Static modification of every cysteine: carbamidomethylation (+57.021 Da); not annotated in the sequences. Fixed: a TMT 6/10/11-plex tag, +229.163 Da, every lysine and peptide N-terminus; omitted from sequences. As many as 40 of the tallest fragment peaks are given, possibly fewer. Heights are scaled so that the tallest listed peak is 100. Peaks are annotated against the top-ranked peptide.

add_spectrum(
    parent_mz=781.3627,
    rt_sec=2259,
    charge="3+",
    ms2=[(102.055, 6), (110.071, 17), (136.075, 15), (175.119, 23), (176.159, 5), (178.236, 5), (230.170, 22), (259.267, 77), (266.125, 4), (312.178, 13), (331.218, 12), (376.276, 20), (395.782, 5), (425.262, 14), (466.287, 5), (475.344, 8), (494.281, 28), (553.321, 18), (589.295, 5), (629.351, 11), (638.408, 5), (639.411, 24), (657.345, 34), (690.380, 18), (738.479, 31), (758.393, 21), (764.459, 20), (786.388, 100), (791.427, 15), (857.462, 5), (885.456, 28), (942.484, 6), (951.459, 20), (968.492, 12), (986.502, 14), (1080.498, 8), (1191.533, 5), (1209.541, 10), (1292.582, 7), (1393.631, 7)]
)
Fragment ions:
ion	m/z
y1	175.119
y2	312.178
y3	425.262
y4	553.321
y5	690.380
y6	791.427
y7	951.459
y8	1080.498
y9	1209.541
b1	331.218
b2	494.281
b3	657.345
b4	786.388
b5	885.456
b6	986.502
y9-H2O	1191.533
y10-CH4SO	1292.582
y11-CH4SO	1393.631
b6-H2O	968.492
a2	466.287
a3	629.351
a4	758.393
a5	857.462
internal HQ	266.125
E immonium	102.055
H immonium	110.071
Y immonium	136.075
tag ion	230.170
Shortlist:
1. TYYEVTM(+15.99)EECTHQLHR [99%]
Modified residues: oxidation on M7; Chemical formula: C97[13C]4H153N26[15N]O33S2; Calculated monoisotopic mass: 2341.0670 Da; Mass error: -0.3 ppm; Bonds covered: 15 of 15; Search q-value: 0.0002; Protein match: Laccase (cotA, P07788); Protein positions: 26-41; Protein's organism: Bacillus subtilis

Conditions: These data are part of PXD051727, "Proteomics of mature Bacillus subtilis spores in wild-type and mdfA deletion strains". Sample species: Bacillus subtilis PY79. The study asks how metabolic differentiation during sporulation, which depends on the mdfA (yjbA) gene, affects the proteome of mature Bacillus subtilis spores. Wild-type and mdfA deletion spores were labelled with two TMT10plex tags (129C and 130N), combined, and split into eight high-pH reversed-phase fractions. Experimental condition: strain: PY79; material: mature spores; extract: high pH reversed-phase peptide fraction; fraction: 2. Protease for the digest: trypsin. For these measurements the instrument was Orbitrap Fusion.